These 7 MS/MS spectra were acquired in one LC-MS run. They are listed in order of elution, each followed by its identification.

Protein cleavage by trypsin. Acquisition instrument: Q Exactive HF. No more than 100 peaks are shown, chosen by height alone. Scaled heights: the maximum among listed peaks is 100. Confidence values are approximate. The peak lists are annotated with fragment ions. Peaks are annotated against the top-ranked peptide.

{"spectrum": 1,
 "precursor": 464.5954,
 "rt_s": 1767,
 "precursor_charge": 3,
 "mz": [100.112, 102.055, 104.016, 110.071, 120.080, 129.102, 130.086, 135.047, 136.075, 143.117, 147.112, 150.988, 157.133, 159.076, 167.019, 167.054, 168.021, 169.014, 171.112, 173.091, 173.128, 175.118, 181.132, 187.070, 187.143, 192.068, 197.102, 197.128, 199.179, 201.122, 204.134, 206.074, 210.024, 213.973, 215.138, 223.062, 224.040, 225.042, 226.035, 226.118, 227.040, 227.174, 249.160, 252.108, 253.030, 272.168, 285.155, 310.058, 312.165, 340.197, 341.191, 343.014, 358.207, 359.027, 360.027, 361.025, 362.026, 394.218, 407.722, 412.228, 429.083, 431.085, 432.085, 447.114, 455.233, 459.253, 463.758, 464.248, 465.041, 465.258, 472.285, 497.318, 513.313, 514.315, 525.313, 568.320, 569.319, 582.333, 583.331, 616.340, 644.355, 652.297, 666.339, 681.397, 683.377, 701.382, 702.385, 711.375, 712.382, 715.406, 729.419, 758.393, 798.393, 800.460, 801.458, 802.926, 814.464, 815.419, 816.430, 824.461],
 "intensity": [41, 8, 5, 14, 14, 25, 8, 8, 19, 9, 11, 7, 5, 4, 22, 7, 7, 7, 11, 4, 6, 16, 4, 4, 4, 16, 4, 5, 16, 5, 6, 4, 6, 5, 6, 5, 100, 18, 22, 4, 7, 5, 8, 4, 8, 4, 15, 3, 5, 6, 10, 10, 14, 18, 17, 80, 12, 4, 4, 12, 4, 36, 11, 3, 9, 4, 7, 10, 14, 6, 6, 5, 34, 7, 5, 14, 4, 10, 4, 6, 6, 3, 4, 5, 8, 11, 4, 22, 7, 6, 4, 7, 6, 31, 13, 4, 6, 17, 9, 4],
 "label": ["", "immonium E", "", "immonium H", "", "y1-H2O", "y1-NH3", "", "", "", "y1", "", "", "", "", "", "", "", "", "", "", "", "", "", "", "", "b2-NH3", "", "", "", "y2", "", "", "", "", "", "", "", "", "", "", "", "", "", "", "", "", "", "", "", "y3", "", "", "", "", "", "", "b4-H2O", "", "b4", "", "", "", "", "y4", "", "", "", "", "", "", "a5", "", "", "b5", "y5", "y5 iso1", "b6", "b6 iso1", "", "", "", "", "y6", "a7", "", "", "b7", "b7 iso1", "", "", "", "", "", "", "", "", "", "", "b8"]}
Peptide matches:
  GRPTIGEILNHGK, fairly high, 90%
Modified residues: none
Chemical formula: C60H102N20O18
Matched intensity: 18%
Backbone bonds with an ion: 9 of 12
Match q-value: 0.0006
Residues whose order the peaks leave open: G1-T4
Further peaks fit a co-eluting peptide: LGNMPQIR, charge 2, m/z 464.76; its peaks: b2 171.112, y1 175.118, b3 285.155, y4 513.313, y5 644.355, y6 758.393, y7 815.419

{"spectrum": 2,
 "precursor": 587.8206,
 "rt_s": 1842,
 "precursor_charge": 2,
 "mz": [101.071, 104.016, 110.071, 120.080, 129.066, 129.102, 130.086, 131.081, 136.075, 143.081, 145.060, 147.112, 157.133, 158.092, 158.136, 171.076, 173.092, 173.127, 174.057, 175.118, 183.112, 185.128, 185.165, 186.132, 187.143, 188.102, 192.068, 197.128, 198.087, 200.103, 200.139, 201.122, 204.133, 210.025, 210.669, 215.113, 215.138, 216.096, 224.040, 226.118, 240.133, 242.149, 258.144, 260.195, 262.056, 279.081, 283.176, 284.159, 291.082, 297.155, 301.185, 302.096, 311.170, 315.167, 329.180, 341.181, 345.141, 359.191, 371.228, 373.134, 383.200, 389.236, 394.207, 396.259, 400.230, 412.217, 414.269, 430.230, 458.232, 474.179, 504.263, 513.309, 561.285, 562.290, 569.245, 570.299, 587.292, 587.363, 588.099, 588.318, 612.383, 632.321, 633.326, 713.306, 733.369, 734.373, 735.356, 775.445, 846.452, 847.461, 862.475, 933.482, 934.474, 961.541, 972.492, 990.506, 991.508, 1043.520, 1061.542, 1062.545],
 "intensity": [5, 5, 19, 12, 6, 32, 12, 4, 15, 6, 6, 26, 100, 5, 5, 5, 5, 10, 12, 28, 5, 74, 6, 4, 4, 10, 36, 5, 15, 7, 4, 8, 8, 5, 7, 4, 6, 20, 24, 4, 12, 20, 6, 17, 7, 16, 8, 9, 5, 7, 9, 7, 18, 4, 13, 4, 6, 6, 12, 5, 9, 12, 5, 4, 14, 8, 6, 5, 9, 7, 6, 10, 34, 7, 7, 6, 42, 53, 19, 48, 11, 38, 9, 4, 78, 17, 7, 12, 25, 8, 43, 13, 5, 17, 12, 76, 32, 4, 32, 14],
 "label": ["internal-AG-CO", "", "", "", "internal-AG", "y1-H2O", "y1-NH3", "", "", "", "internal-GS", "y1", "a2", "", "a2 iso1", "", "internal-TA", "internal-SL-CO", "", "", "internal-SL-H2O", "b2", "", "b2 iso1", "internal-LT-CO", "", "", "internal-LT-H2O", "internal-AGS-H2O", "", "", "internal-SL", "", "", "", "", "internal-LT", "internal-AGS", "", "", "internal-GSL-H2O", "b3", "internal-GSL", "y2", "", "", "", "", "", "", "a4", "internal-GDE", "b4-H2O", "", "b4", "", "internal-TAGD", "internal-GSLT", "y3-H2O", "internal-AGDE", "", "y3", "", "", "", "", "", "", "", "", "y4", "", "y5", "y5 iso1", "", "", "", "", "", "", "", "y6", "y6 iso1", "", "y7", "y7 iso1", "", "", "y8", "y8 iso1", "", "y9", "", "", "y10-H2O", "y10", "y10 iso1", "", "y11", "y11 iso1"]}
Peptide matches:
  LAGSLTAGDELK, high, 99%
Modified residues: none
Chemical formula: C50H87N13O19
Matched intensity: 58%
Backbone bonds with an ion: 11 of 11
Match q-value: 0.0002
Residues whose order the peaks leave open: none

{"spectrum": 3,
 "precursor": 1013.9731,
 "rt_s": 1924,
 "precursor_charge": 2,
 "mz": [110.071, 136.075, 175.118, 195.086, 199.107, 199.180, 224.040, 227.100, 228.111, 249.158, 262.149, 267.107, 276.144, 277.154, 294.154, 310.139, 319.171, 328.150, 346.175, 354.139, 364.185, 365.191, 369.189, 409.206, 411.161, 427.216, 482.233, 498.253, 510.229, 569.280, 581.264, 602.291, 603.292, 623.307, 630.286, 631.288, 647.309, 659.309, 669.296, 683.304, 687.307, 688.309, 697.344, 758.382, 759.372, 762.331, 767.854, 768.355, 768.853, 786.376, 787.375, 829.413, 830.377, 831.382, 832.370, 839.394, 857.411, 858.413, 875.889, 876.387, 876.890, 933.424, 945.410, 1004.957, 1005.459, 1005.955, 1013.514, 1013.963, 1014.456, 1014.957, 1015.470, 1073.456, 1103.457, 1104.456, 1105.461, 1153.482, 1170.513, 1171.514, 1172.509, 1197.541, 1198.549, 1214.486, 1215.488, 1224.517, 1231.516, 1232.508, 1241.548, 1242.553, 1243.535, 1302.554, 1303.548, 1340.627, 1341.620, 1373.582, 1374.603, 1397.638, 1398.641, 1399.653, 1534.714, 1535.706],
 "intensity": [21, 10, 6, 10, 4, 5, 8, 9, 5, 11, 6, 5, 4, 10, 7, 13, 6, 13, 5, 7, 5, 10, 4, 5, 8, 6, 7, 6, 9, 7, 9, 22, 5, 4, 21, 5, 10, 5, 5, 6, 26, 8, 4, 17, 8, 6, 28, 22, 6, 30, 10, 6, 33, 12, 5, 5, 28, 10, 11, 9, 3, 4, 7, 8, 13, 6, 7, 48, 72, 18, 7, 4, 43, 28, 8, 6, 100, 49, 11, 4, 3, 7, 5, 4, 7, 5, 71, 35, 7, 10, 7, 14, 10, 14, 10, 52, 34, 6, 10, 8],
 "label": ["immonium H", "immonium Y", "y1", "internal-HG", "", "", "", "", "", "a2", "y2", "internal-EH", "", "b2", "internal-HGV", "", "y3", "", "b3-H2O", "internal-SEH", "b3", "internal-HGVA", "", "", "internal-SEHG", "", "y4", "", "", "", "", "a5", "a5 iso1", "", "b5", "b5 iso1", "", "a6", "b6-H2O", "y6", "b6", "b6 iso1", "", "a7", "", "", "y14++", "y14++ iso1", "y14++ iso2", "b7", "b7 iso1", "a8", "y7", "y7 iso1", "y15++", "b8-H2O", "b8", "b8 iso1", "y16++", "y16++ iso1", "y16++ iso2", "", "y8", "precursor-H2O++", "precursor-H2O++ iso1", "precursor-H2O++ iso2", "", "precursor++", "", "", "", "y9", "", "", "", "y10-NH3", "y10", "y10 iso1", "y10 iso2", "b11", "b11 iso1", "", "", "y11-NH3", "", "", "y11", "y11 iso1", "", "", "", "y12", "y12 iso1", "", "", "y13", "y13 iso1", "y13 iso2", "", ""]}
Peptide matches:
  YLSEHGVAPQDFNSYGSR, fairly high, 90%
Modified residues: none
Chemical formula: C89H127N25O30
Matched intensity: 70%
Backbone bonds with an ion: 15 of 17
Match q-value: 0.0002
Residues whose order the peaks leave open: Y1-L2, N13-S14
Further peaks fit a co-eluting peptide: LLPETVAAQPEDDAQGESR, charge 2, m/z 1013.49; its peaks: y6 647.309, y7 762.331, y10 1103.457, y11 1231.516, y12 1302.554, y13 1373.582

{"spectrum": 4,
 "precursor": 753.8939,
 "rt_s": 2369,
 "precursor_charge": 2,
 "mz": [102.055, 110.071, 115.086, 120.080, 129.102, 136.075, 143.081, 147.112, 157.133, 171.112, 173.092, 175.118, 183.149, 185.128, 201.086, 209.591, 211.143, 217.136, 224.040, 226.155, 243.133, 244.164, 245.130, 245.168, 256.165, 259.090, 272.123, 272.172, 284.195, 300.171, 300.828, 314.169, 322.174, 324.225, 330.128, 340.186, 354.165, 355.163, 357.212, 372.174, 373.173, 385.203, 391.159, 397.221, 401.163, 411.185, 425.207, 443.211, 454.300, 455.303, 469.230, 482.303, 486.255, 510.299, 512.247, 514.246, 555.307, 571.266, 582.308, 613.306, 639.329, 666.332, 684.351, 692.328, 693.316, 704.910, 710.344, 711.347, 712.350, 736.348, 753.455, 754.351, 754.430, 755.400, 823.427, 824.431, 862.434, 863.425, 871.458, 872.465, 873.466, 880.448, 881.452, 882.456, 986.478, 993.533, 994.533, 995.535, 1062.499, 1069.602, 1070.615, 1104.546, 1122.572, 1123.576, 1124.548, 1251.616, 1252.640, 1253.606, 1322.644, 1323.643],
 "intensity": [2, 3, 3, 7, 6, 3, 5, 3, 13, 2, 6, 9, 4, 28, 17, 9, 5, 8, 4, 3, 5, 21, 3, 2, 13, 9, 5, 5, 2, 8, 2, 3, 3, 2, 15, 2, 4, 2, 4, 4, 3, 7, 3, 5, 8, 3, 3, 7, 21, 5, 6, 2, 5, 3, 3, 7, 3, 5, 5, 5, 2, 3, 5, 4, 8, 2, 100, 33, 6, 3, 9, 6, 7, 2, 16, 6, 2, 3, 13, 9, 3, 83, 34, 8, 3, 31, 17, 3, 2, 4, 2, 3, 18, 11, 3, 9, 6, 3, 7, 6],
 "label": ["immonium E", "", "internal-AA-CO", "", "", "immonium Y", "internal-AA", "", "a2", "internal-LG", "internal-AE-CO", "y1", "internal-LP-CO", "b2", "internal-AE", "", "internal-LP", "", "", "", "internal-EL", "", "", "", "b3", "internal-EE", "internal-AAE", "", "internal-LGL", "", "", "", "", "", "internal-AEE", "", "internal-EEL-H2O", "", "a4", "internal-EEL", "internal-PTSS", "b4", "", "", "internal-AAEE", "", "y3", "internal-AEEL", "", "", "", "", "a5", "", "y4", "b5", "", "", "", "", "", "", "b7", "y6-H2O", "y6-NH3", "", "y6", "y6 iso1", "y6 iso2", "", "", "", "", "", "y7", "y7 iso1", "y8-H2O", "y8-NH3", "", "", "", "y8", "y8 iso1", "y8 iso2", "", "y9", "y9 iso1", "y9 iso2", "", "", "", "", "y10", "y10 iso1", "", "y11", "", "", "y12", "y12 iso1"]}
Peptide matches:
  LAAEELGLPTSSYR, high, 99%
Modified residues: none
Chemical formula: C66H107N17O23
Matched intensity: 71%
Backbone bonds with an ion: 10 of 13
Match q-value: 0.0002
Residues whose order the peaks leave open: L1-A2, P9-T10, S12-Y13

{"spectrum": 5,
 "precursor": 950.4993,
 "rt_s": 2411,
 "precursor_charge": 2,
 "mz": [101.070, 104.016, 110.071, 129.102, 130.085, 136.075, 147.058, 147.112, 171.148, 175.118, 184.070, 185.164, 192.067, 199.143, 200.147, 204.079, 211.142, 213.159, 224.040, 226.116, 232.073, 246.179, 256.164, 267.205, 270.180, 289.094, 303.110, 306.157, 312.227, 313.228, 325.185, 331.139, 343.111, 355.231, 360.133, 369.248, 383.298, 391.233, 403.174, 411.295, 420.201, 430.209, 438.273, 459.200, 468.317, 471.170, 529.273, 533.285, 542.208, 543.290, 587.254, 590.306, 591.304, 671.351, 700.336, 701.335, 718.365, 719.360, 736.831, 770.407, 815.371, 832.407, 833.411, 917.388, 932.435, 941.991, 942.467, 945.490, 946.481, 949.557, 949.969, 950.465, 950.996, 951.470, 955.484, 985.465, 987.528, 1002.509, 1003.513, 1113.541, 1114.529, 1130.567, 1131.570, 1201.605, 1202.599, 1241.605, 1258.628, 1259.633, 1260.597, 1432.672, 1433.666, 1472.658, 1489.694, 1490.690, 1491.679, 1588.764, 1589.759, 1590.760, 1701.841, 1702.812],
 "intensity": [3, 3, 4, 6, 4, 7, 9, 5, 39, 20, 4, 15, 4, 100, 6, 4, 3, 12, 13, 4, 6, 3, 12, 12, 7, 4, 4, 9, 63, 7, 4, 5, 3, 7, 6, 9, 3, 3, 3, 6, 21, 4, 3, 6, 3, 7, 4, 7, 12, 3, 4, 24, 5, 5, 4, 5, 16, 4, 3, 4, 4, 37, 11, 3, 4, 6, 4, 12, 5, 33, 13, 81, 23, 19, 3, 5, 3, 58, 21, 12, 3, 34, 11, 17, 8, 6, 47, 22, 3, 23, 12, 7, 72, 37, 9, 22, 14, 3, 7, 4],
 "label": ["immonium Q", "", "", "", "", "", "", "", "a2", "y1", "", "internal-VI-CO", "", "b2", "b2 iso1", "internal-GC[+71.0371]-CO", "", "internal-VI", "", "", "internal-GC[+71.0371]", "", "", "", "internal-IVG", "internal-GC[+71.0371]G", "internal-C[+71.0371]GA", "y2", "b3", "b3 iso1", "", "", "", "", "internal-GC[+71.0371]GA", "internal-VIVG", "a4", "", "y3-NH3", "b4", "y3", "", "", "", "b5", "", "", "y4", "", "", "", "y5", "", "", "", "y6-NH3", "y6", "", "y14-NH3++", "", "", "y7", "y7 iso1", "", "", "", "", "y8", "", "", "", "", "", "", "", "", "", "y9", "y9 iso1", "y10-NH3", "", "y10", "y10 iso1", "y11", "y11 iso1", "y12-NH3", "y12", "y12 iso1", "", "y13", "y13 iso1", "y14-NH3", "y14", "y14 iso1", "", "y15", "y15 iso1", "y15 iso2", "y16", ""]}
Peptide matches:
  VVIVGC[+71.0371]GAQGLNQGLNMR, fairly high, 90%

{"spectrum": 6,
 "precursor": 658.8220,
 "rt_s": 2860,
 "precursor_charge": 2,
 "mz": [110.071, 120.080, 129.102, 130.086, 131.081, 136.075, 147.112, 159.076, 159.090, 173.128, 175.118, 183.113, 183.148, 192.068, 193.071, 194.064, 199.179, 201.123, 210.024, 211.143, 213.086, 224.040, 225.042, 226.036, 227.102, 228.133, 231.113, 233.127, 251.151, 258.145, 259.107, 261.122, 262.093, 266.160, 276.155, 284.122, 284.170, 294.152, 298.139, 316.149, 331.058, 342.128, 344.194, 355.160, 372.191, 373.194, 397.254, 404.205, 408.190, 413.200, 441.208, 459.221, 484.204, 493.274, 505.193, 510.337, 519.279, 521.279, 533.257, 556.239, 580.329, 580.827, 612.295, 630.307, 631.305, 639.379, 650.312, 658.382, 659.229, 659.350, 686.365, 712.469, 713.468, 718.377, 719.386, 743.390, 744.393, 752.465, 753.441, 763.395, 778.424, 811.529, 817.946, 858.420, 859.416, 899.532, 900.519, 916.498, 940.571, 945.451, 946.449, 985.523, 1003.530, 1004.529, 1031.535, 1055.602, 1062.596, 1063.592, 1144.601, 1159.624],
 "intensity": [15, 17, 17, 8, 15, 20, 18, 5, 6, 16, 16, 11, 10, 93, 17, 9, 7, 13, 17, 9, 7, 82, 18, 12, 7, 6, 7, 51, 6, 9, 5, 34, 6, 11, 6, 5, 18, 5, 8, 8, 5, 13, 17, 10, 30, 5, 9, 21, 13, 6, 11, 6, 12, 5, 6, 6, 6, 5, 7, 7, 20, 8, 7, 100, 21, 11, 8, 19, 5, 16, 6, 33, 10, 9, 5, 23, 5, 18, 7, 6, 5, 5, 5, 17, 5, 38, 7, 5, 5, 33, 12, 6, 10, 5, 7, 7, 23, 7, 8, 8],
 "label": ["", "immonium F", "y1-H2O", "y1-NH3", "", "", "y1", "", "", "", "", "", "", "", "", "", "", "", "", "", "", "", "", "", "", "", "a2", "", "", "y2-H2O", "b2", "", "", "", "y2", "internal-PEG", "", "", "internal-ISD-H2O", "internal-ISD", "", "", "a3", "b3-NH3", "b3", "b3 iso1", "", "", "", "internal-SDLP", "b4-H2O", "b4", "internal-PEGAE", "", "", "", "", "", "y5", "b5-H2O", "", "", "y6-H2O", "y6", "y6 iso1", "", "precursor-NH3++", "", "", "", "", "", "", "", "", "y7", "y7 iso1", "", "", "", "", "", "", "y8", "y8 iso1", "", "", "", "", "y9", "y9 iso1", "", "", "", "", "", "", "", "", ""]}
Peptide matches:
  [Gln->pyro-Glu]-QFISDLPEGAEK, high, 99%
Modified residues: cyclisation to pyroglutamate on the N-terminus
Chemical formula: C59H89N13O21
Matched intensity: 32%
Backbone bonds with an ion: 8 of 11
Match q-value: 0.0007
Residues whose order the peaks leave open: Q1-F2, E8-A10

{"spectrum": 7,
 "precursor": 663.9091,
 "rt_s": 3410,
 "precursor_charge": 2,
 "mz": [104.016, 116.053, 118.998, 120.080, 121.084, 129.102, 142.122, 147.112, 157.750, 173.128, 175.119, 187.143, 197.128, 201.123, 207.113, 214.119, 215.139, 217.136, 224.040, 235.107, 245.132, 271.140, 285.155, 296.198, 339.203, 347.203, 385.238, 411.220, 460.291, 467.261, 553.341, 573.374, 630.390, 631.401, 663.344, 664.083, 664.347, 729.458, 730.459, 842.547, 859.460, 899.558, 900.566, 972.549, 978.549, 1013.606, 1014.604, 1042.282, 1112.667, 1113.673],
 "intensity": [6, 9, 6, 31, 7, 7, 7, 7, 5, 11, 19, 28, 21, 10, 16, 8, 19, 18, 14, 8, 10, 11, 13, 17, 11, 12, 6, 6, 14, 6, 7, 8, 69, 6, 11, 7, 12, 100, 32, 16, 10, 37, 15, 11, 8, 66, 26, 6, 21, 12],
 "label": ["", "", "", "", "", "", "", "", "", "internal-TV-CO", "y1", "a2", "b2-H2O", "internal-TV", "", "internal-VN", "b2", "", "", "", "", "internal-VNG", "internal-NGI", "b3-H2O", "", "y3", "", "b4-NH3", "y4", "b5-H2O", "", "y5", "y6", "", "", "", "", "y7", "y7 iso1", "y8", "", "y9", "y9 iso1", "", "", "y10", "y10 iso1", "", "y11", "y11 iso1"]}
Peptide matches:
  LTVNGIVGLLATR, high, 99%
Modified residues: none
Chemical formula: C59H107N17O17
Matched intensity: 71%
Backbone bonds with an ion: 10 of 12
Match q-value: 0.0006
Residues whose order the peaks leave open: L1-T2, A11-T12